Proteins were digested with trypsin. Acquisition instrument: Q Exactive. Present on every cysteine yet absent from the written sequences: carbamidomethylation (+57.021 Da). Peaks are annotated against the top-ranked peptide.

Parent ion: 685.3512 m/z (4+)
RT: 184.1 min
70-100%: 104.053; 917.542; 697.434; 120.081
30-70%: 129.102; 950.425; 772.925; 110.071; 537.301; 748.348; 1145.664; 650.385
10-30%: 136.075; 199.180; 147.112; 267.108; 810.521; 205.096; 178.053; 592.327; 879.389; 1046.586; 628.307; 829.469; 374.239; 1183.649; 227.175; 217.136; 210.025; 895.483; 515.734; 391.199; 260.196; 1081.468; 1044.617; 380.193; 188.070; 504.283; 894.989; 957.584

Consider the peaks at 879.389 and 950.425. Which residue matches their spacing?
Taking the difference yields 71.036, in agreement with alanine (A), residue mass 71.037.

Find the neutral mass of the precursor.
That works out to 2737.376 Da: (m/z − 1.00728) × 4.

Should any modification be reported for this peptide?
No, none.

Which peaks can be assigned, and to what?
147.112  y1
260.196  y2
374.239  y3
537.301  y4
650.385  y5
917.542  y8
1046.586  y9
1183.649  y10
592.327  y10^2
772.925  y13^2
829.469  y14^2
894.989  y15^2
391.199  b3
504.283  b4
748.348  b6
879.389  b7
950.425  b8
1081.468  b9
129.102  y1-H2O
267.108  internal-HE
380.193  internal-LHE
104.053  Imm-M
110.071  Imm-H
120.081  Imm-F
136.075  Imm-Y
895.483  y15^2+i

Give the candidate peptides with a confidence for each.
FDKIEDMAMLTFLHEPAVLYNLK
Estimated probability: 99%

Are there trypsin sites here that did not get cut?
1 in total, after K3.

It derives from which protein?
Myosin-7 (MYH7, P12883, Homo sapiens), residues 84 to 106 (other genes whose proteins hold it: 2).

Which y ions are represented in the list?
y1, y2, y3, y4, y5, y8, y9, y10, y13, y14 and y15.